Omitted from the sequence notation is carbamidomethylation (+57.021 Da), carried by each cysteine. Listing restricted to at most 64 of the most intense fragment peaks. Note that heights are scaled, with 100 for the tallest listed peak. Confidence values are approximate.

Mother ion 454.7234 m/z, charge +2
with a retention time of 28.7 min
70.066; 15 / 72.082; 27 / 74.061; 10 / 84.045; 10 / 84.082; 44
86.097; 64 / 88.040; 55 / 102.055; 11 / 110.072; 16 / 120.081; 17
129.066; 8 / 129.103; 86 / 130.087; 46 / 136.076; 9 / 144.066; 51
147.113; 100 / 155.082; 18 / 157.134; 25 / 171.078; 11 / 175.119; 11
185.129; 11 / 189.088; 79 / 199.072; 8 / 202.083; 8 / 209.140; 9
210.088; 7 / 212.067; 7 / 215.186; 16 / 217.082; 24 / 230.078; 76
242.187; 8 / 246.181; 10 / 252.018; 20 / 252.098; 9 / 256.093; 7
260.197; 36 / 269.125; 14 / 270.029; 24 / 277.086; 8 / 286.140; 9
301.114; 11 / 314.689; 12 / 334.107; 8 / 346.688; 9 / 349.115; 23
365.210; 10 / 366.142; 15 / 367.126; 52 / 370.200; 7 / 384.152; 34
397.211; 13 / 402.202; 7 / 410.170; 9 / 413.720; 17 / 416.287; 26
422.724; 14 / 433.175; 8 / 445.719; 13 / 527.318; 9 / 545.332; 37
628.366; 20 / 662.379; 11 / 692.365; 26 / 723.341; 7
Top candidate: DTM(+15.99)EGVLK [high]
Mods: oxidation on M3; Chemical formula: C37H65N9O15S; Calculated monoisotopic mass: 907.4321 Da; Precursor mass error: +0.2 ppm; Bond coverage: 6 of 7; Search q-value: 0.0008; From protein: PsbP C-terminal domain-containing protein (Esi_0368_0002, D8LLI1); Location: 194-201; Measured neutral mass: 907.432 Da; Order not fixed by the main ion series: G5-V6
Marked peaks:
70.066; 15 (?) / 72.082; 27 (immonium V) / 74.061; 10 (immonium T) / 84.045; 10 (immonium E-H2O) / 84.082; 44 (immonium K-NH3)
86.097; 64 (immonium L/I) / 88.040; 55 (a(1)) / 102.055; 11 (immonium E) / 110.072; 16 (?) / 120.081; 17 (?)
129.066; 8 (?) / 129.103; 86 (y(1)-H2O) / 130.087; 46 (y(1)-NH3) / 136.076; 9 (?) / 144.066; 51 (?)
147.113; 100 (y(1)) / 155.082; 18 (?) / 157.134; 25 (?) / 171.078; 11 (?) / 175.119; 11 (?)
185.129; 11 (?) / 189.088; 79 (a(2)) / 199.072; 8 (b(2)-H2O) / 202.083; 8 (?) / 209.140; 9 (?)
210.088; 7 (?) / 212.067; 7 (?) / 215.186; 16 (?) / 217.082; 24 (b(2)) / 230.078; 76 (?)
242.187; 8 (y(2)-H2O) / 246.181; 10 (?) / 252.018; 20 (?) / 252.098; 9 (?) / 256.093; 7 (?)
260.197; 36 (y(2)) / 269.125; 14 (?) / 270.029; 24 (?) / 277.086; 8 (int M(+15.99)E) / 286.140; 9 (int EGV)
301.114; 11 (?) / 314.689; 12 (y(6)-CH4SO²⁺) / 334.107; 8 (int M(+15.99)EG) / 346.688; 9 (y(6)²⁺) / 349.115; 23 (?)
365.210; 10 (y(7)-CH4SO²⁺) / 366.142; 15 (?) / 367.126; 52 (?) / 370.200; 7 (?) / 384.152; 34 (?)
397.211; 13 (y(7)²⁺) / 402.202; 7 (?) / 410.170; 9 (?) / 413.720; 17 (?) / 416.287; 26 (y(4))
422.724; 14 (prec-CH4SO²⁺) / 433.175; 8 (int M(+15.99)EGV) / 445.719; 13 (prec-H2O²⁺) / 527.318; 9 (y(5)-H2O) / 545.332; 37 (y(5))
628.366; 20 (y(6)-CH4SO) / 662.379; 11 (?) / 692.365; 26 (y(6)) / 723.341; 7 (?)

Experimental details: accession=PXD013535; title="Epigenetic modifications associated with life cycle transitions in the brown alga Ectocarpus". Derived from Ectocarpus siliculosus. Recorded for this sample: strain: Ec32; material: histones from isolated nuclei; extract: acid-extracted histones, SDS-PAGE gel band, protease digest. The digestion used trypsin. Data were collected with HCD fragmentation on Q Exactive HF-X.